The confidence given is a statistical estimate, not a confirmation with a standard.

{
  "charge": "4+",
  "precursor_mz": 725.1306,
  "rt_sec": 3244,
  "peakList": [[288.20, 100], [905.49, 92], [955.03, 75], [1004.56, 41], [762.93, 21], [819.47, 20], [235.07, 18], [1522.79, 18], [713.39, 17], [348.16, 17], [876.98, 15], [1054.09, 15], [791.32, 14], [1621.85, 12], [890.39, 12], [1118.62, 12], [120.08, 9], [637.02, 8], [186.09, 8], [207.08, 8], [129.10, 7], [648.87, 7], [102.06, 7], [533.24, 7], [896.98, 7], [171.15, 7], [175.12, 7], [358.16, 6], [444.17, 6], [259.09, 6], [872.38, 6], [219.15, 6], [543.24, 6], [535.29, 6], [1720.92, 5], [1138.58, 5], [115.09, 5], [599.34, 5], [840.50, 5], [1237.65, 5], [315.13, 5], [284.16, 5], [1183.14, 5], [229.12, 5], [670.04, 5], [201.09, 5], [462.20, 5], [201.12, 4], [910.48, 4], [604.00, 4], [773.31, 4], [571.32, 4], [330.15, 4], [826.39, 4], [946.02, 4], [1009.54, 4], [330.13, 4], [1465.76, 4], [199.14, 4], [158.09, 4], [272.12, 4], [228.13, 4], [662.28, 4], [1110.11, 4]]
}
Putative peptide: M[Oxidation]SINAEEVVVGDLVEVKGGDRIPADLR [0.99]
PTMs: oxidation on M1
Theoretical neutral mass: 2896.4964 Da
Precursor error: -1.1 ppm
Share of listed intensity explained: 88%
Bond coverage: 20 of 26
Taxon: Homo sapiens
Fragment assignments: y1 (175.12); y2 (288.20); y5 (571.32); y7 (840.50); y10(2+) (535.29); y11(2+) (599.34); y12(2+) (648.87); y13(2+) (713.39); y14(2+) (762.93); y15(2+) (819.47); y16(2+) (876.98); y17(2+) (905.49); y17(3+) (604.00); y18(2+) (955.03); y18(3+) (637.02); y19(2+) (1004.56); y19(3+) (670.04); y20(2+) (1054.09); y21(2+) (1118.62); y22(2+) (1183.14); b2 (235.07); b3 (348.16); b4 (462.20); b5 (533.24); b6 (662.28); b7 (791.32); b8 (890.39); y1-NH3 (158.09); y17-NH3(2+) (896.98); y18-H2O(2+) (946.02); y21-NH3(2+) (1110.11); b3-CH4SO (284.16); b3-H2O (330.15); b7-H2O (773.31); b8-CH4SO (826.39); b8-H2O (872.38); a2 (207.08); VV-CO internal (171.15); NA internal (186.09); VV internal (199.14); AE internal (201.09); SI internal (201.12); IN internal (228.13); EV internal (229.12); EE internal (259.09); VGD internal (272.12); NAE internal (315.13); AEE internal (330.13); EEV internal (358.16); NAEE internal (444.17); imm(E) (102.06)

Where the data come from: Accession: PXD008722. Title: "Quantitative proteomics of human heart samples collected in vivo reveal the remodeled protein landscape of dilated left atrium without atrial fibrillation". organism=Homo sapiens. Peptides were generated by digestion with trypsin. How were the spectra acquired? On Q Exactive, using HCD.